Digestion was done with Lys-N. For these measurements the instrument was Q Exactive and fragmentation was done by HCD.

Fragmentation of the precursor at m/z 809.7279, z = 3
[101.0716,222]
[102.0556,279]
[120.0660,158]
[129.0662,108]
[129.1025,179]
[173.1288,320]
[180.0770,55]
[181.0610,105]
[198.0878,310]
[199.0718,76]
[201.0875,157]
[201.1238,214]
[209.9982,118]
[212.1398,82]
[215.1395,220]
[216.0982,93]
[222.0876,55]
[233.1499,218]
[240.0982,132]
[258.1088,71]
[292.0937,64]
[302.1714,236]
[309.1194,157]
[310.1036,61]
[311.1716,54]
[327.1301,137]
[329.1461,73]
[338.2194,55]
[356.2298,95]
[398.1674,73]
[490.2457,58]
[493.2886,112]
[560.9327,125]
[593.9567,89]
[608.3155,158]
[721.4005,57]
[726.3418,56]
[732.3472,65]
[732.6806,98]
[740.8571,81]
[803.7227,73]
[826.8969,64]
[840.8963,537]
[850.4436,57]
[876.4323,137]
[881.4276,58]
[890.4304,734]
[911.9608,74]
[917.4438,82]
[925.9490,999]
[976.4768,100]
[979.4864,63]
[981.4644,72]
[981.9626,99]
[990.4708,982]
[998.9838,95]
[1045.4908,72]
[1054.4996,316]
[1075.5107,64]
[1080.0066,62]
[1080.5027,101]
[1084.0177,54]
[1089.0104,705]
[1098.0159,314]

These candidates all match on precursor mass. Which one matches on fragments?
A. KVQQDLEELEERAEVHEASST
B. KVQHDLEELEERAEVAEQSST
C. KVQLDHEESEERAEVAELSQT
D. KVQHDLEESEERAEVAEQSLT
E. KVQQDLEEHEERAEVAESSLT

KVQHDLEESEERAEVAEQSLT, choice D. A count of matched b and y ions gives 2 for A, 8 for B, 12 for C, 17 for D and 5 for E.

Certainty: 99%
Peak assignments:
  101.0716 immonium Q
  102.0556 y1-H2O+
  120.0660 y1+
  173.1288 internal SL-CO
  198.0878 internal QS-H2O
  201.0875 internal AE
  201.1238 internal SL
  215.1395 y2-H2O+
  216.0982 internal QS
  233.1499 y2+
  240.0982 internal EQ-H2O
  258.1088 internal EQ
  302.1714 y3-H2O+
  329.1461 internal AEQ
  338.2194 b3-H2O+
  356.2298 b3+
  490.2457 b8++
  493.2886 b4+
  608.3155 b5+
  721.4005 b6+
  732.3472 b12-NH3++
  740.8571 b12++
  803.7227 p-H2O+++
  840.8963 b14++
  850.4436 b7+
  876.4323 y8+
  881.4276 b15-H2O++
  890.4304 b15++
  917.4438 b16-NH3++
  925.9490 b16++
  979.4864 b8+
  981.4644 b17-H2O++
  981.9626 b17-NH3++
  990.4708 b17++
  1045.4908 b18-H2O++
  1054.4996 b18++
  1089.0104 b19-H2O++
  1098.0159 b19++